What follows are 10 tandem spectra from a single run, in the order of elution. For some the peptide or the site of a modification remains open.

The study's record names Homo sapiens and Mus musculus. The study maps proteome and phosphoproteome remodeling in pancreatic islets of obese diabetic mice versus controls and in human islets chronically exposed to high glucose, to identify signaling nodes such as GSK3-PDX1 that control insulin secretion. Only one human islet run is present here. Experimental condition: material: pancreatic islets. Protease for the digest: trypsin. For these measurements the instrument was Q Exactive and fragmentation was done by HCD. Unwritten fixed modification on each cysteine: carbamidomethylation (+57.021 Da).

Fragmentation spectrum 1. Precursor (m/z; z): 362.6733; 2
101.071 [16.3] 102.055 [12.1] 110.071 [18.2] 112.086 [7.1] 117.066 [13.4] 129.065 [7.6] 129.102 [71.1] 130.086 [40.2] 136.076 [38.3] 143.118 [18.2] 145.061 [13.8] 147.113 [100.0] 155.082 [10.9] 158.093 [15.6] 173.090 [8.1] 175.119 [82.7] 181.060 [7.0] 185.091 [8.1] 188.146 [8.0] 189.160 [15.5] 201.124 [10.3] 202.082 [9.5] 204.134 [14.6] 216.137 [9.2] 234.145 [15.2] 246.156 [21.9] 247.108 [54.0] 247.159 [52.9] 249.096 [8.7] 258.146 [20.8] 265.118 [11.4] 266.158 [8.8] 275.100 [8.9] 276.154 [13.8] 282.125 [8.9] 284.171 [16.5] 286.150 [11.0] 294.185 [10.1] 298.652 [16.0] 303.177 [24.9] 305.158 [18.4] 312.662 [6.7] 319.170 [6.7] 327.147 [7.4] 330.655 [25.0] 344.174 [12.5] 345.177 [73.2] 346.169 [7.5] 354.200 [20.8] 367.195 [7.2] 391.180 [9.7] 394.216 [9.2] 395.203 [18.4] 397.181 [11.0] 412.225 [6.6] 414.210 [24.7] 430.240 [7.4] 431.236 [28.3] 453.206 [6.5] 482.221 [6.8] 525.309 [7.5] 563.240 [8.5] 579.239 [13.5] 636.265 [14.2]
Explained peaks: none made
Candidates, best first: unidentified

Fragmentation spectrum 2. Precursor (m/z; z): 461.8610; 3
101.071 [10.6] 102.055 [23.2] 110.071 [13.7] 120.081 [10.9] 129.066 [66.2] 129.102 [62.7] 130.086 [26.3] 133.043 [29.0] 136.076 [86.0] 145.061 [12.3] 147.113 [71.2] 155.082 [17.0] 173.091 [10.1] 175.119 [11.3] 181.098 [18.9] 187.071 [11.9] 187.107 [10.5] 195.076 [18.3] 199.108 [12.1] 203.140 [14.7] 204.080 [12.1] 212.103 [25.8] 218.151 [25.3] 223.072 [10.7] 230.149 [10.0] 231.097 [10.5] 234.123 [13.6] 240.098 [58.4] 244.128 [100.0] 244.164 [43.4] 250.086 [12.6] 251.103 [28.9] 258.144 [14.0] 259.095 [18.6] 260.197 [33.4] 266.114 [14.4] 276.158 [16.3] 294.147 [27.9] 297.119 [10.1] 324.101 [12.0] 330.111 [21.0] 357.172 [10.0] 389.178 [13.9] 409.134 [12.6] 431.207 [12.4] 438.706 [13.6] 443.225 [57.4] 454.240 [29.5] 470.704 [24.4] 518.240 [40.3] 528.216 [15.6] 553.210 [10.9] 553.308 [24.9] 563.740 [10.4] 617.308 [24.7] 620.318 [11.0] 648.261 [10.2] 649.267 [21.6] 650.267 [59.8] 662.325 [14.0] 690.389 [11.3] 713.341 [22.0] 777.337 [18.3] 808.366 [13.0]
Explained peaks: none made
Candidates, best first: none found

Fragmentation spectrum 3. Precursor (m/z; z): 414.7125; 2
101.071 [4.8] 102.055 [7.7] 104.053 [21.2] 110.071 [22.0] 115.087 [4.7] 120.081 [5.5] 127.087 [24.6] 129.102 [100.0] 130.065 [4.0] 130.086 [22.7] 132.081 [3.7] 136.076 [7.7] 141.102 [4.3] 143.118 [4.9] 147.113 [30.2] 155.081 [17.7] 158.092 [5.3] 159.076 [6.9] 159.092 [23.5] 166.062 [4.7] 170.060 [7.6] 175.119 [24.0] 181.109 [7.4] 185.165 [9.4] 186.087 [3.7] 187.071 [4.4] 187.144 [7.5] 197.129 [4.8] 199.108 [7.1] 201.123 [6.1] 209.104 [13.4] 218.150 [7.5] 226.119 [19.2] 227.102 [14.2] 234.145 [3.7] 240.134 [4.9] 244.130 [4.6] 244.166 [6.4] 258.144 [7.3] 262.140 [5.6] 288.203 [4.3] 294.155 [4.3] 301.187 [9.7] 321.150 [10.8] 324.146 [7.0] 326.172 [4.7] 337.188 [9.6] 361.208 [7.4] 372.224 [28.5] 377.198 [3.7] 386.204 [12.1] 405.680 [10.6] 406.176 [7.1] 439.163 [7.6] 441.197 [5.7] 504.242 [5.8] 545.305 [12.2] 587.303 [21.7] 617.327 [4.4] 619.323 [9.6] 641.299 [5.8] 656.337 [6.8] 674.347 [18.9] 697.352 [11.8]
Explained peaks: none made
Candidates, best first: unassigned

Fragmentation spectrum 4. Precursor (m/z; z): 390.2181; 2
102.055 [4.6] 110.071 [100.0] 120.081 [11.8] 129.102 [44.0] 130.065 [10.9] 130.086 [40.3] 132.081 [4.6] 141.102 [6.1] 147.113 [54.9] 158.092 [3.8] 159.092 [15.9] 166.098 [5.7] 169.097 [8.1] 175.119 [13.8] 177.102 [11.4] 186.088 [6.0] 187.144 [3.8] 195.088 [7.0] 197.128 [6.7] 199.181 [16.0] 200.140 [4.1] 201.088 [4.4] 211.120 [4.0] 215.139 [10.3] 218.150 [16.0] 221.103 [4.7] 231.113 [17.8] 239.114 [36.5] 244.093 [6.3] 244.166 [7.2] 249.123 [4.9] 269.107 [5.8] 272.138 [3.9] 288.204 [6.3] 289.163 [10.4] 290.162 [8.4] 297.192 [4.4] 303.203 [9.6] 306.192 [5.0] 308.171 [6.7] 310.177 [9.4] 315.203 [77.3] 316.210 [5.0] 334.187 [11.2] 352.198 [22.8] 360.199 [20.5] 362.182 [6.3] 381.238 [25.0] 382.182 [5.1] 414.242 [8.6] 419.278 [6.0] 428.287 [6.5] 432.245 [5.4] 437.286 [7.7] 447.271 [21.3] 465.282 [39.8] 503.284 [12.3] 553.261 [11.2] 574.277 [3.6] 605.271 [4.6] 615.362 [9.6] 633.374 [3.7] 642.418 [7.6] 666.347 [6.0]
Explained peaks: 147.113 is y(1) | 310.177 is y(2) | 553.261 is y(5) | 666.347 is y(6) | 129.102 is y(1)-18 | 130.086 is y(1)-17 | 199.181 is a(2) | 102.055 is immonium E
Candidates, best first: {"LLGEGYK": "about even, 45%"}

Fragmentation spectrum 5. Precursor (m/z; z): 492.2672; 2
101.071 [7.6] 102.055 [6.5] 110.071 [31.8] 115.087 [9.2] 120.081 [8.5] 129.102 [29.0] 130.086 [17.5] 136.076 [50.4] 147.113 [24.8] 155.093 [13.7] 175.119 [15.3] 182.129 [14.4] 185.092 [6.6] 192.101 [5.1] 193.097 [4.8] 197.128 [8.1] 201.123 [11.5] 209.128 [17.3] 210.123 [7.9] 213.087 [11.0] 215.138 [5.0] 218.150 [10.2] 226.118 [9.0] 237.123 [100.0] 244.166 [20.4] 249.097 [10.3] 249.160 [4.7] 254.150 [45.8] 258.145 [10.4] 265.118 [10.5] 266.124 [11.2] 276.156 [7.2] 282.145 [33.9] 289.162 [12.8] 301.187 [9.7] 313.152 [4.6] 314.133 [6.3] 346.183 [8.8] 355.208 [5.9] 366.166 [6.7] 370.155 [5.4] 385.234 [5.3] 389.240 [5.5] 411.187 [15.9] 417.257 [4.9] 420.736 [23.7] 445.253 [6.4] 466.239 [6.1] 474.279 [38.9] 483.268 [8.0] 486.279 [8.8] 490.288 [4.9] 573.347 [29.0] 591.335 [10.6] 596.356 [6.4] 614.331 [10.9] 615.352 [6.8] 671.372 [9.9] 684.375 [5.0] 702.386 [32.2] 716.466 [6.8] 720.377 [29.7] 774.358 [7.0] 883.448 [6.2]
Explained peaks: 175.119 is y(1) | 573.347 is y(4) | 702.386 is y(5) | 282.145 is b(3) | 411.187 is b(4) | 684.375 is y(5)-18 | 265.118 is b(3)-17 | 197.128 is a(2) | 254.150 is a(3) | 101.071 is immonium Q | 102.055 is immonium E
Candidates, best first: {"[Gln->pyro-Glu]-QLGEERLR": "less likely, 20%", "DPVPATTPGK selected as M+1": "less likely, 5%"}
Likely also present: TYETTLEK (2+), giving 147.113 is y(1) | 276.156 is y(2) | 389.240 is y(3) | 490.288 is y(4) | 591.335 is y(5) | 720.377 is y(6)

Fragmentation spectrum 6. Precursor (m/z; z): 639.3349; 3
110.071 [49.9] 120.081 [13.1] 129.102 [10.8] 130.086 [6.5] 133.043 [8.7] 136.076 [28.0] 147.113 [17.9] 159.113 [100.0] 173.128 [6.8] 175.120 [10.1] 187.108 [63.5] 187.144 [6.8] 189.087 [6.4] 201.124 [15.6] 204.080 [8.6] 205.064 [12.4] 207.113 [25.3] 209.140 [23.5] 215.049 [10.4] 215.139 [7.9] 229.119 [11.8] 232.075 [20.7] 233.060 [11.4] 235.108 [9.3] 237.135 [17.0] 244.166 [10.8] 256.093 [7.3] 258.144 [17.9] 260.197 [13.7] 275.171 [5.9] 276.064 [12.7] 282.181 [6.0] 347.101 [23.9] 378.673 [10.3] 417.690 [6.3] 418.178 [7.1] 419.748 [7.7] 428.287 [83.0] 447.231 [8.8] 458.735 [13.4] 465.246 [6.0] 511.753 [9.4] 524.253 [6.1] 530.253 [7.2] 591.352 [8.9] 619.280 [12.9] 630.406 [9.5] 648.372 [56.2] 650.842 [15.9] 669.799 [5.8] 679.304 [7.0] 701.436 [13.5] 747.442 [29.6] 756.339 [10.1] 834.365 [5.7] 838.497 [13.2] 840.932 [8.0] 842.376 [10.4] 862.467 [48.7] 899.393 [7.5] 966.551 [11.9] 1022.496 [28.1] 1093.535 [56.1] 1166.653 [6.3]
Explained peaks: none made
Candidates, best first: not identified

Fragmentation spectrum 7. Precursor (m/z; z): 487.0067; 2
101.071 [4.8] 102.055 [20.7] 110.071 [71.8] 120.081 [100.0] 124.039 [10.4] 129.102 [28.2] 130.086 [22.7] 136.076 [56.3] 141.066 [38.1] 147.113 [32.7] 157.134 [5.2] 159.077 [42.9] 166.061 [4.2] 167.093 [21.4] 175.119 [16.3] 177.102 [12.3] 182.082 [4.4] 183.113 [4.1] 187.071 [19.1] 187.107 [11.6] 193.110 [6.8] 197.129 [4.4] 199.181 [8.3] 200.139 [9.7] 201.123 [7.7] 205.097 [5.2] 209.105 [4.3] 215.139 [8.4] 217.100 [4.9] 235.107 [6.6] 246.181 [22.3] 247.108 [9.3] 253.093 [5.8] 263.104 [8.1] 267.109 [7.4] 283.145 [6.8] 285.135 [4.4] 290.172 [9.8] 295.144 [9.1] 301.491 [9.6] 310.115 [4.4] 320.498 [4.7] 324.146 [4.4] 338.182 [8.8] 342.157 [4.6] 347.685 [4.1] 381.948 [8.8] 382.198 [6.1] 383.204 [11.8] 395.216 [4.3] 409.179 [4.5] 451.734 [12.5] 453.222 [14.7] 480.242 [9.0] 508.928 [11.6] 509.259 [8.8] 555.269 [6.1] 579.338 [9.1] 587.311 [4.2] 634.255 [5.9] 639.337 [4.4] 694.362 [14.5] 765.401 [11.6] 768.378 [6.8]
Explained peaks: none made
Candidates, best first: no confident match

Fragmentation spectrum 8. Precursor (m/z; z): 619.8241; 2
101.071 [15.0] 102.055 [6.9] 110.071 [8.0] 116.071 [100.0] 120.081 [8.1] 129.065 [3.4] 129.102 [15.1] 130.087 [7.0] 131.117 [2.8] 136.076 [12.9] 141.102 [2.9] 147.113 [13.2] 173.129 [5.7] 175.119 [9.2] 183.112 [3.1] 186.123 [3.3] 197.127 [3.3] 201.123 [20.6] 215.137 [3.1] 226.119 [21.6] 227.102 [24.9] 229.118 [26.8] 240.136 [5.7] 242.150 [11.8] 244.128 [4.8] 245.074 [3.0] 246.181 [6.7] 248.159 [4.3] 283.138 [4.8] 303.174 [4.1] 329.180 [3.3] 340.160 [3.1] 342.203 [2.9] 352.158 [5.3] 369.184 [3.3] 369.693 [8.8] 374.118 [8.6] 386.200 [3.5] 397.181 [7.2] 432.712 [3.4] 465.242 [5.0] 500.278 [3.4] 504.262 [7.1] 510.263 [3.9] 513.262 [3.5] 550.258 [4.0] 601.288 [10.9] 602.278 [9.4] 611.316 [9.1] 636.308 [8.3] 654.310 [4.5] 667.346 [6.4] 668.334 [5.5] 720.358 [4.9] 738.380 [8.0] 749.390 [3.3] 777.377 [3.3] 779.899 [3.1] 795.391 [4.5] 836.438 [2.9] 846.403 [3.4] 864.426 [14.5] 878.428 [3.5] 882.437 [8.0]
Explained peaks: none made
Candidates, best first: no confident match

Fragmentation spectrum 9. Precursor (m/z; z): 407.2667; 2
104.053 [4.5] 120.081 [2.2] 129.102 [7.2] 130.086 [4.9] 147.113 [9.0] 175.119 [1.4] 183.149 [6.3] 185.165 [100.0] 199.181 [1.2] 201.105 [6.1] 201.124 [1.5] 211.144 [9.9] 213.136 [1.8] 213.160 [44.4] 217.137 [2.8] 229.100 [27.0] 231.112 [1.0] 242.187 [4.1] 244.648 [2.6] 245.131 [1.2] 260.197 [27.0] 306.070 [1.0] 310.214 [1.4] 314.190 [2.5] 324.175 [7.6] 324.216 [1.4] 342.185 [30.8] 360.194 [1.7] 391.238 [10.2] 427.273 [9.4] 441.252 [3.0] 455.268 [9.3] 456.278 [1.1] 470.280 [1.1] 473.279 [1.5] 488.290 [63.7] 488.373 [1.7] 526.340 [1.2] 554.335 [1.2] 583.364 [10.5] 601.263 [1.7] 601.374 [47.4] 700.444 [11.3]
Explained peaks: 147.113 is y(1) | 260.197 is y(2) | 391.238 is y(3) | 488.290 is y(4) | 244.648 is y(4)^2+ | 601.374 is y(5) | 700.444 is y(6) | 213.160 is b(2) | 554.335 is b(5) | 129.102 is y(1)-18 | 130.086 is y(1)-17 | 242.187 is y(2)-18 | 470.280 is y(4)-18 | 185.165 is a(2) | 526.340 is a(5) | 183.149 is int(LP-28) | 201.105 is int(PM-28) | 211.144 is int(LP) | 217.137 is int(MI-28) | 229.100 is int(PM) | 245.131 is int(MI) | 310.214 is int(VLP) | 342.185 is int(LPM) | 441.252 is int(VLPM) | 455.268 is int(LPMI) | 104.053 is immonium M
Candidates, best first: {"LVLPMIK": "highly likely, 95%"}
Mods: none | Monoisotopic mass: 812.5194 Da | Matched intensity: 90% | Residues the ladder does not order: none

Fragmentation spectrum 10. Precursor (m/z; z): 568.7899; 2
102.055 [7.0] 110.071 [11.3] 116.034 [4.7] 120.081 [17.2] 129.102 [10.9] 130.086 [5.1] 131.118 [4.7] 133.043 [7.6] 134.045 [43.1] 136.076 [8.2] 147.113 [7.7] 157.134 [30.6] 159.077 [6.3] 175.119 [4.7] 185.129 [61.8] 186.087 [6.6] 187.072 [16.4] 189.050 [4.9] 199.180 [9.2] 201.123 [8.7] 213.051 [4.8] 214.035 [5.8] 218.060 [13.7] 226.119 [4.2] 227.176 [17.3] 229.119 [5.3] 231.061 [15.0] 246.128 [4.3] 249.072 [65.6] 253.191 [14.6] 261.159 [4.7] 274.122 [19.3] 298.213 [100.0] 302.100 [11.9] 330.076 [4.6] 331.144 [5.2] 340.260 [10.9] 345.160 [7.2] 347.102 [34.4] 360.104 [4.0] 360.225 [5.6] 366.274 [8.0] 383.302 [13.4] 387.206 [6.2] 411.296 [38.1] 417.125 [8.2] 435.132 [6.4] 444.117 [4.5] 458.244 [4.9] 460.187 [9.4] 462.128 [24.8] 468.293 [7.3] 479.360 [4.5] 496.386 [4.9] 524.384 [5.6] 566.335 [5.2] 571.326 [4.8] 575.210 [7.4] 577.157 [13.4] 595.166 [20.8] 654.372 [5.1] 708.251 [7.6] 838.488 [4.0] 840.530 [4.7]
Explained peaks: none made
Candidates, best first: no peptide assigned